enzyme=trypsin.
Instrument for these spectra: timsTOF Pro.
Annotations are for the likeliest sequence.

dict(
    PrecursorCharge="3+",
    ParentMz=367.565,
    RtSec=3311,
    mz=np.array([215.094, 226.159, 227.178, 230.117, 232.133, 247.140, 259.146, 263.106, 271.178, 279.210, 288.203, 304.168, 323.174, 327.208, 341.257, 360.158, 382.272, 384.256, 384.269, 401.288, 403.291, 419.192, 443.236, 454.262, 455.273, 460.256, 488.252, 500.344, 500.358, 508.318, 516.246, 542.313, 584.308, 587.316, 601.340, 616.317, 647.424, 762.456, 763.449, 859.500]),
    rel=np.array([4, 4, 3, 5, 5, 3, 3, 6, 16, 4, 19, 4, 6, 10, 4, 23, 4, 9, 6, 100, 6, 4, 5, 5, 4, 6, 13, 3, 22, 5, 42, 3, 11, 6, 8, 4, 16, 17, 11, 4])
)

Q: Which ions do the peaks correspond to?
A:
* 288.203 = y2 +IR
* 401.288 = y3 +L
* 500.358 = y4 +V
* 647.424 = y5 +F
* 762.456 = y6 +D
* 859.500 = y7 +P
* 454.262 = b4
* 601.340 = b5 +F
* 271.178 = y2-NH3
* 384.256 = y3-NH3
* 584.308 = b5-NH3
* 455.273 = b8-NH3²⁺
* 360.158 = internal-PDF
* 488.252 = internal-KPDF

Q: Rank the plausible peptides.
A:
1. LKPDFVLIR (0.99)

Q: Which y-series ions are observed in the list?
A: y2, y3, y4, y5, y6 and y7.

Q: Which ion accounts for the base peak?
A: The annotation at m/z 401.288 is y3, which stands for the last 3 residues (LIR), charge 1+.